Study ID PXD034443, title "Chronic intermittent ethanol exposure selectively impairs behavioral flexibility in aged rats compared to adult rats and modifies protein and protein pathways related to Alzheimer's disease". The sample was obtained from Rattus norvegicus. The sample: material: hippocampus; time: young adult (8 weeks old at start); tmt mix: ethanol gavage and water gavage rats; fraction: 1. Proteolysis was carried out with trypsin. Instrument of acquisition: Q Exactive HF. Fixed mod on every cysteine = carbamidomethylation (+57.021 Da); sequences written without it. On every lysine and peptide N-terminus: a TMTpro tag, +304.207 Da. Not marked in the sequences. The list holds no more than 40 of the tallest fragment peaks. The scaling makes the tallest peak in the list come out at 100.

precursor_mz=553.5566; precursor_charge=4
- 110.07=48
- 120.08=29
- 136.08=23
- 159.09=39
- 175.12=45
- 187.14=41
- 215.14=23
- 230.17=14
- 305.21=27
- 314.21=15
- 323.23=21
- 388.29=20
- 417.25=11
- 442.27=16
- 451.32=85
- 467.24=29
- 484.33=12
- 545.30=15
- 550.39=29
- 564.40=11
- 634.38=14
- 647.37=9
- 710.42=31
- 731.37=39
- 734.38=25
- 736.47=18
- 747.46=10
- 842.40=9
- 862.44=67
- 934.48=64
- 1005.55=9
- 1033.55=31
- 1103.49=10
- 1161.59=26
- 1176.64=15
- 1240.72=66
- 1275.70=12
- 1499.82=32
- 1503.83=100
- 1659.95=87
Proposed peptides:
- HYEQAVEQSVWVK - 99%
Elemental formula: C89[13C]14H157N21[15N]4O28
Precursor error: -0.4 ppm
Explained intensity: 35%
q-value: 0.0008
Peak assignments: 110.07 is H immonium; 136.08 is Y immonium; 159.09 is W immonium; 305.21 is intact tag; 442.27 is b1; 451.32 is y1; 467.24 is b5^2; 550.39 is y2; 734.38 is b3; 736.47 is y3; 862.44 is b4; 1161.59 is b7